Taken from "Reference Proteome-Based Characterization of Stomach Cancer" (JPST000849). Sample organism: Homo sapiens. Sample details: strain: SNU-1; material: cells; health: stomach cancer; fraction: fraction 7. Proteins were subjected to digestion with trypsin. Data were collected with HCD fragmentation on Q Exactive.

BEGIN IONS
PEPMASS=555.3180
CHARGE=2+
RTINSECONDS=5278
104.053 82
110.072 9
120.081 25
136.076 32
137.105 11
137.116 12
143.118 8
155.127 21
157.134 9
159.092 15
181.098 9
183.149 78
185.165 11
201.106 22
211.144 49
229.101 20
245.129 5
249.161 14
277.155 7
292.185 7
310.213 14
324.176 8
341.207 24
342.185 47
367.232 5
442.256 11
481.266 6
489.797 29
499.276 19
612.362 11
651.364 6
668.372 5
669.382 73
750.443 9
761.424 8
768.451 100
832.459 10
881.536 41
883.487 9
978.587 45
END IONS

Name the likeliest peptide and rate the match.
MPIVGLGTWK(+8.01) - 99%

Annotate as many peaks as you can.
104.053 is immonium M; 137.116 is y1-H2O; 155.127 is y1; 159.092 is immonium W; 183.149 is int(PI-CO); 201.106 is a2; 211.144 is int(PI); 229.101 is b2; 310.213 is int(PIV); 324.176 is b3-H2O; 341.207 is y2; 342.185 is b3; 367.232 is int(PIVG); 442.256 is y3; 481.266 is y4-H2O; 489.797 is y9 2+; 499.276 is y4; 612.362 is y5; 669.382 is y6; 750.443 is y7-H2O; 768.451 is y7; 881.536 is y8; 978.587 is y9

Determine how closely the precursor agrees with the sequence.
The calculated value is m/z 555.3170, and the resulting error is +1.8 ppm.

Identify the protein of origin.
Aldo-keto reductase family 1 member B10 (AKR1B10, O60218), residues 13 to 22.